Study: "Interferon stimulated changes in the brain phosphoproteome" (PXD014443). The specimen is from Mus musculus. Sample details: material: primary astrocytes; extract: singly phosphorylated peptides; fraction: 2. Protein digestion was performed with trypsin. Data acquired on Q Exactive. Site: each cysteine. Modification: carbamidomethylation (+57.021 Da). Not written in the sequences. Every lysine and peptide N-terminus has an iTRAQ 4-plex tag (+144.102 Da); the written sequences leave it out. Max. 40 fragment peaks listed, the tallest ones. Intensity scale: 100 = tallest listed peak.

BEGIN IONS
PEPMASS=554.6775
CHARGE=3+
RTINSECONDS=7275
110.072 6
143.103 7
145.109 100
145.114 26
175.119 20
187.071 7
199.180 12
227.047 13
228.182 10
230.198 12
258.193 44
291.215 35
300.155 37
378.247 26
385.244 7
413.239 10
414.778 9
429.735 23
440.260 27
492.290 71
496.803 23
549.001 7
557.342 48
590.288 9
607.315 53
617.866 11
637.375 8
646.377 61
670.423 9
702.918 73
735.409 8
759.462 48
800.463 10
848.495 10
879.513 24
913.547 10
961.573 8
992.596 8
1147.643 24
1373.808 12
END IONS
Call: LLGELLKDNSK (99%)
Modifications: only the fixed ones; Formula: C66[13C]9H132N17[15N]3O21; Monoisotopic mass: 1661.0089 Da; Intensity explained: 73%; Protein match: Transaldolase (Taldo1, Q93092); Taxon: Mus musculus; Residues the ladder does not order: none
What each peak is: y(1) (291.215) | y(2) (378.247) | y(3) (492.290) | y(4) (607.315) | y(5) (879.513) | y(5)^2 (440.260) | y(6) (992.596) | y(6)^2 (496.803) | y(8)^2 (617.866) | y(9)^2 (646.377) | y(10)^2 (702.918) | b(1) (258.193) | b(4) (557.342) | b(5) (670.423) | y(4)-NH3 (590.288) | y(9)-H2O^2 (637.375) | a(1) (230.198) | precursor-NH3^3 (549.001) | internal-GE (187.071) | internal-LGE (300.155) | internal-LGEL (413.239) | intact tag (145.109)